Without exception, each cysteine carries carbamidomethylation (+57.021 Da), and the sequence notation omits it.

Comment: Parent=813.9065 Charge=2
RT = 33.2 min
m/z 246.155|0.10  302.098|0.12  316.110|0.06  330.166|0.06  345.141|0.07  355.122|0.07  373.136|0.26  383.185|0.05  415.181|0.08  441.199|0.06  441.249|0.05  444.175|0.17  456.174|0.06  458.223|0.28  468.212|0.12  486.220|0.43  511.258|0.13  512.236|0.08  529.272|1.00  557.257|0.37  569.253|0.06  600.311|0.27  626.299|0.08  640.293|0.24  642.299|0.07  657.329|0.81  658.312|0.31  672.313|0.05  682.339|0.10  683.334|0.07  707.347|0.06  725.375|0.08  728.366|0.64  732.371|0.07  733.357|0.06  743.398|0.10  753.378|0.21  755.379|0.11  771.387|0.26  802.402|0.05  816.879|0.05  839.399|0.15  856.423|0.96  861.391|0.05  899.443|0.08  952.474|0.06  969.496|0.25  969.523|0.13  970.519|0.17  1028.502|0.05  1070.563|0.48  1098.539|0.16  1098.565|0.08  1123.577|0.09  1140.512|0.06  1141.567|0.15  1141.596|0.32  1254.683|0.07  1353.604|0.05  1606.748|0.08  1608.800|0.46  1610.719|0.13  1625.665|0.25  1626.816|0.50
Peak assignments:
246.155  y2
529.272  y5
600.311  y6
657.329  y7
728.366  y8
856.423  y9
969.523  y10
1070.563  y11
1141.596  y12
1254.683  y13
302.098  b3
373.136  b4
486.220  b5
557.257  b6
658.312  b7
771.387  b8
899.443  b9
1098.539  b12
511.258  y5-18
512.236  y5-17
839.399  y9-17
1123.577  y12-18
355.122  b4-18
468.212  b5-18
640.293  b7-18
753.378  b8-18
952.474  b10-18
345.141  a4
458.223  a5
743.398  a8
1626.816  p
Call: GEDALATLQAGAPGEAR (prob. 0.99)
PTMs: none; Formula: C67H111N21O26; Monoisotopic mass: 1625.8009 Da; Precursor mass error: -1.5 ppm; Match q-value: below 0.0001; Protein match: Ferritin-like domain protein (CCNA_01806, A0A0H3CAC8); Protein positions: 269-285; Neutral mass: 1625.798 Da; Order taken from the database: G1-D3, P13-E15, A16-R17

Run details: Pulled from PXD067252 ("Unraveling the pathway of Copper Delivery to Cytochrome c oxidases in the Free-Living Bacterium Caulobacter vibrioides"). Species sampled: Caulobacter vibrioides NA1000. Recorded for this sample: strain: NA1000; material: whole cells. Protease for the digest: trypsin. Spectra from timsTOF Pro.